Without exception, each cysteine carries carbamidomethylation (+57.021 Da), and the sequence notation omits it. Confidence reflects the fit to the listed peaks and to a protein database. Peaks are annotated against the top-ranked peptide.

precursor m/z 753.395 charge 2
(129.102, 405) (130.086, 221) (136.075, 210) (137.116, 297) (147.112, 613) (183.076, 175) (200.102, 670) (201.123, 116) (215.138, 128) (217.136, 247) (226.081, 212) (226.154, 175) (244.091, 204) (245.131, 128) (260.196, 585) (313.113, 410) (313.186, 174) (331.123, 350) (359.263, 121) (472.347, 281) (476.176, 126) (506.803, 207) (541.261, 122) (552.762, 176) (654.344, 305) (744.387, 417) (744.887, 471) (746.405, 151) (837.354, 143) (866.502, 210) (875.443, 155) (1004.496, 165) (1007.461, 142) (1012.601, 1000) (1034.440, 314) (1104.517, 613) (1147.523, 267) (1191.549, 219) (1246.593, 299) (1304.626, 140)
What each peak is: 147.112: y1 +K, 260.196: y2 +I, 359.263: y3 +V, 472.347: y4 +I, 1012.601: y9, 506.803: y9(2+), 244.091: b2 +EN, 331.123: b3 +S, 1034.440: b9, 1147.523: b10 +I, 1246.593: b11 +V, 129.102: y1-H2O, 130.086: y1-NH3, 226.081: b2-H2O, 313.113: b3-H2O, 476.176: b4-H2O, 744.387: p-H2O(2+), 226.154: int PK, 541.261: int PKEAD, 654.344: int PKEADI, 136.075: immonium Y, 744.887: p-H2O(2+) M+1
Rank 1: ENSYPKEADIVIK
Posterior probability: 99%
Next best: none close
PTMs: none | Formula: C67H108N16O23 | Calculated monoisotopic mass: 1504.7773 Da | Intensity explained: 64% | Bonds covered: 7 of 12 | Measured neutral mass: 1504.775 Da | Order not fixed by the main ion series: E1-N2, P5-D9

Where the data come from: This one is from Homo sapiens. Sample conditions: extract: whole proteome; method: triplex SILAC (light/medium/heavy), basic reversed-phase fractionation, Q Exactive; silac mix: light lenalidomide 1 uM, medium lenalidomide 10 uM, heavy DMSO; fraction: 16. Digested with trypsin. Fragmentation type: HCD.